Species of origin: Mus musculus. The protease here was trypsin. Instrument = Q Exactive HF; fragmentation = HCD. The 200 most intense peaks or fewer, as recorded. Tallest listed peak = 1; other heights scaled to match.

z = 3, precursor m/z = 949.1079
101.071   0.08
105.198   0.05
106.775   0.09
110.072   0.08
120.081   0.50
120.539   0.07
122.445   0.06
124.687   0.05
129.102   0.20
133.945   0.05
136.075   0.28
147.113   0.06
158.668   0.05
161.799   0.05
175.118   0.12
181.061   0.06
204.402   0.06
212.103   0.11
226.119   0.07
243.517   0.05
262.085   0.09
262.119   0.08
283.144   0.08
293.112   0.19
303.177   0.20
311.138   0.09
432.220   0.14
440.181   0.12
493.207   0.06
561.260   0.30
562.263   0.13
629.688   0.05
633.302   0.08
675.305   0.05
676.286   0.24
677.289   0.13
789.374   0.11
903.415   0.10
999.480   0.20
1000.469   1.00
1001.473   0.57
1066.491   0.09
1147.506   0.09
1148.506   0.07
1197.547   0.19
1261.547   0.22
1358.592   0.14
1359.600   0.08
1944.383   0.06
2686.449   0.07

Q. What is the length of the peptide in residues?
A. A total of 23 residues.

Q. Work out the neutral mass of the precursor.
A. 2844.302 Da, obtained as 3 × (m/z − 1.00728).

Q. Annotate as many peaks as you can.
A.
y1	175.118
y2	303.177
y3	432.220
y4	561.260
y5	676.286
y6	789.374
y7	903.415
y8	1000.469
y9	1147.506
y10	1261.547
y16(2+)	999.480
b2	262.119
b5	633.302
b9	1066.491
b11	1358.592
y10-CH4SO	1197.547
int PN	212.103
int NM(ox)	262.085
int FY-CO	283.144
int YE	293.112
int FY	311.138
int FYE	440.181
imm(Q)	101.071
imm(F)	120.081
imm(Y)	136.075
y4 13C	562.263
y5 13C	677.289
y8 13C	1001.473
y9 13C	1148.506
b11 13C	1359.600

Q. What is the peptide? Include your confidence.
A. FNKDQQSAFYEILNM(ox)PNLN(deam)EEQR
Confidence in the match: strong, 95%